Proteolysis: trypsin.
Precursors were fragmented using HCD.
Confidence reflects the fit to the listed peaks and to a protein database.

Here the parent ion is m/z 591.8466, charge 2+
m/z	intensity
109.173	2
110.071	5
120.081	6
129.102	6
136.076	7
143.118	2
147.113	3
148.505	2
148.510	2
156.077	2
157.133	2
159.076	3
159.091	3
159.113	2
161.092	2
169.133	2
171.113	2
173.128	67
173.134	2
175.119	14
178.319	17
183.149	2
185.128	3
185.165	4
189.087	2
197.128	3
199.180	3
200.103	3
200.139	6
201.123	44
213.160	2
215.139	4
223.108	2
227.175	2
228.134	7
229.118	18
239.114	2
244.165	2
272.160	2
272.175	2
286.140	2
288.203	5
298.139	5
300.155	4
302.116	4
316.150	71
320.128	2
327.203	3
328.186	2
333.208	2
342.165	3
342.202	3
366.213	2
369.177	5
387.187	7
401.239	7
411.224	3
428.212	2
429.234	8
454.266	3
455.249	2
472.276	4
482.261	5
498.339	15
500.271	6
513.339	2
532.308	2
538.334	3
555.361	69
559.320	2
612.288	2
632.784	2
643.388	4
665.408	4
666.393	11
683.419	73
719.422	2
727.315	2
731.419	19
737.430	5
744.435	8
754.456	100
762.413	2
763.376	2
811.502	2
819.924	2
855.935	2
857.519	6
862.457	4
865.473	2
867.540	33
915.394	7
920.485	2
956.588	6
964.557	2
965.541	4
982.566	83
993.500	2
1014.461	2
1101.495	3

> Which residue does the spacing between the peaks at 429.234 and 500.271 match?
The distance between the peaks is 71.037, which fits the residue mass of alanine (A), 71.037.

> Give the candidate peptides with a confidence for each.
SLDLAQGPLLR (confidence 99%)

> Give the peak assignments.
157.133 int LA-CO, 173.128 a2, 175.119 y1, 185.128 int LA, 199.180 int LL-CO, 200.103 int AQ, 201.123 b2, 227.175 int LL, 229.118 int LD, 288.203 y2, 298.139 b3-H2O, 300.155 int DLA, 316.150 b3, 342.202 int LDL, 401.239 a4, 411.224 b4-H2O, 428.212 int DLAQ, 429.234 b4, 472.276 a5, 482.261 b5-H2O, 498.339 y4, 500.271 b5, 538.334 y5-NH3, 555.361 y5, 666.393 y6-NH3, 683.419 y6, 737.430 y7-NH3, 754.456 y7, 867.540 y8, 964.557 y9-H2O, 965.541 y9-NH3, 982.566 y9

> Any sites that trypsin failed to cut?
None present.

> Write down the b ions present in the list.
b2, b3, b4 and b5.

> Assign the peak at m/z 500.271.
The peak at m/z 500.271 belongs to b5, i.e. the first 5 residues (SLDLA), charge 1+.

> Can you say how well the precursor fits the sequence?
Computed m/z 591.8457, giving +1.5 ppm error.